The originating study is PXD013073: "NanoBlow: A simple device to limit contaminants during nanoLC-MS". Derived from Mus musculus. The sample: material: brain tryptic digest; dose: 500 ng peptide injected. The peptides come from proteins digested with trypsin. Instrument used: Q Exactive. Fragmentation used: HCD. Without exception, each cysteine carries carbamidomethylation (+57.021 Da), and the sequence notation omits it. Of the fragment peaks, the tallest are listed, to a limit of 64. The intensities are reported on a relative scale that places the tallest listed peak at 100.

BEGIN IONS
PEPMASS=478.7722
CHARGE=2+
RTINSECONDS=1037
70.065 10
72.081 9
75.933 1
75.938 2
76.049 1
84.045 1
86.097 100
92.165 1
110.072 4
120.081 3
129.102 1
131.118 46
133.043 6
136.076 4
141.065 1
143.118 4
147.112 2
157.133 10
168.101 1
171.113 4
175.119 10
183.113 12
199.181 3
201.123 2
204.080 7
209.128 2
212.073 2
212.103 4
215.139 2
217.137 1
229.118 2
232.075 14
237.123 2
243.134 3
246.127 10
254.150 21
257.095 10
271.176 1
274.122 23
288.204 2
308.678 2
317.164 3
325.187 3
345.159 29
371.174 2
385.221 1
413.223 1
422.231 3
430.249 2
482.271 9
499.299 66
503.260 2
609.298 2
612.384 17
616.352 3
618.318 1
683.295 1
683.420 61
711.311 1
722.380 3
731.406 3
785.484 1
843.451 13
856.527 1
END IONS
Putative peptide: LCAIPNLR, 99%
Elemental formula: C41H73N13O11S
Theoretical neutral mass: 955.5273 Da
Precursor error: +2.6 ppm
Intensity explained: 68%
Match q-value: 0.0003
Protein: Albumin (Alb, P07724)
Residues: 98-105
Species: Mus musculus
Precursor neutral mass: 955.530 Da
Order not shown by the fragments: P5-N6
Ion assignments: 70.065 is imm(P) | 86.097 is imm(L/I) | 133.043 is imm(C(cam)) | 175.119 is y(1) | 204.080 is CA-CO internal | 212.103 is PN internal | 232.075 is CA internal | 246.127 is a(2) | 271.176 is y(2)-NH3 | 274.122 is b(2) | 288.204 is y(2) | 317.164 is a(3) | 325.187 is IPN internal | 345.159 is b(3) | 385.221 is y(3)-NH3 | 422.231 is y(7)^2 | 482.271 is y(4)-NH3 | 499.299 is y(4) | 612.384 is y(5) | 683.420 is y(6) | 843.451 is y(7)